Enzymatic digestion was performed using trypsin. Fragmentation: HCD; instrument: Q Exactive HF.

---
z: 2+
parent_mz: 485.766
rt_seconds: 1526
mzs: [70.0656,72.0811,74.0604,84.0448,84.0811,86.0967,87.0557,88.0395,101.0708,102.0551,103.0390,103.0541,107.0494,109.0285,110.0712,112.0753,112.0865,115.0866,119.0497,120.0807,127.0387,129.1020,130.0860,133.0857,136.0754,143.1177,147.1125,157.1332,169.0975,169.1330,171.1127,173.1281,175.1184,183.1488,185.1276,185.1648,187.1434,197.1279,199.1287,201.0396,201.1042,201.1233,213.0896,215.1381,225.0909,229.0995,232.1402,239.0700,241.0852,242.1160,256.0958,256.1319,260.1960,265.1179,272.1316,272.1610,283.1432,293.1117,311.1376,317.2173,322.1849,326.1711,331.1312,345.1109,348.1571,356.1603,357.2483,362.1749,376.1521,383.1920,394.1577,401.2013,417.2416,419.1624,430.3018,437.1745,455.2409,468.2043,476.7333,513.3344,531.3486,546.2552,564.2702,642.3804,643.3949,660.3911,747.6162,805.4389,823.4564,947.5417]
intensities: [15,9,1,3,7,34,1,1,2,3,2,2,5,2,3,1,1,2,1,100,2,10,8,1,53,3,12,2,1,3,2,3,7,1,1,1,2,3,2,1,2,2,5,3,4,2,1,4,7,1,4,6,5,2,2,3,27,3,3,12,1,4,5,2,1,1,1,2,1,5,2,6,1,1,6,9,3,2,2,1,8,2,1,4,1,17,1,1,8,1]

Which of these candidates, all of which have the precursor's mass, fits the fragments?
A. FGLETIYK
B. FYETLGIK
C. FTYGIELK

B, i.e. FYETLGIK. Tally of matched b and y ions: 2 for A, 8 for B and 3 for C.

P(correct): 0.99
What each peak is: 74.0604 [immonium T] | 84.0448 [immonium E-H2O] | 84.0811 [immonium K-NH3] | 86.0967 [immonium L/I] | 102.0551 [immonium E] | 120.0807 [immonium F] | 129.1020 [y1-H2O] | 130.0860 [y1-NH3] | 136.0754 [immonium Y] | 143.1177 [internal-LG-CO] | 147.1125 [y1] | 171.1127 [internal-LG] | 187.1434 [internal-TL-CO] | 197.1279 [internal-TL-H2O] | 215.1381 [internal-TL] | 260.1960 [y2] | 265.1179 [internal-YE-CO] | 272.1610 [internal-TLG] | 283.1432 [a2] | 293.1117 [internal-YE] | 311.1376 [b2] | 317.2173 [y3] | 322.1849 [y6-NH3^2] | 376.1521 [internal-YET-H2O] | 394.1577 [internal-YET] | 401.2013 [internal-ETLG] | 430.3018 [y4] | 513.3344 [y5-H2O] | 531.3486 [y5] | 642.3804 [y6-H2O] | 660.3911 [y6] | 805.4389 [y7-H2O] | 823.4564 [y7]